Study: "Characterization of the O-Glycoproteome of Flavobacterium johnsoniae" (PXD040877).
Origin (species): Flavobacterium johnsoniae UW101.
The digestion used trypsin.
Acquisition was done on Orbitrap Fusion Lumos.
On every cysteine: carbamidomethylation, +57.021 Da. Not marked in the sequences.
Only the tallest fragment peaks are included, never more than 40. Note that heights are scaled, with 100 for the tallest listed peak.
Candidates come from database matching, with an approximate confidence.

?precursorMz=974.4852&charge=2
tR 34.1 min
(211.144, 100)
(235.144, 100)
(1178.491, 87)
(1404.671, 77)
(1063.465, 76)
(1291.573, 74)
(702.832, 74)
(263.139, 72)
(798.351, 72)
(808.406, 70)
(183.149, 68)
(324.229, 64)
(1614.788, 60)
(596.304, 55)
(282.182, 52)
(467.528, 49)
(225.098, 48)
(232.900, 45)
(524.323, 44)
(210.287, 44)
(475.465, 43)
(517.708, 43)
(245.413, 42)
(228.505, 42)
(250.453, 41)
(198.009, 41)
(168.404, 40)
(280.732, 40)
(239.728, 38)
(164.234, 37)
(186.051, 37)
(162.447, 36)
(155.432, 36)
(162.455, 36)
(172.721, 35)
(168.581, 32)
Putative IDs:
#1 VYAPIILDGAHCDYAAAK: 90%
Modifications: only the fixed ones
Molecular formula: C88H134N22O26S
Theoretical neutral mass: 1946.9560 Da
Matched intensity: 41%
Bonds covered: 7 of 17
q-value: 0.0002
Protein's organism: Flavobacterium johnsoniae
What each peak is: {"235.144": "a2", "263.139": "b2", "282.182": "int API", "324.229": "int PII", "702.832": "y13^2", "798.351": "y7", "1063.465": "y10", "1178.491": "y11", "1291.573": "y12", "1404.671": "y13", "1614.788": "y15"}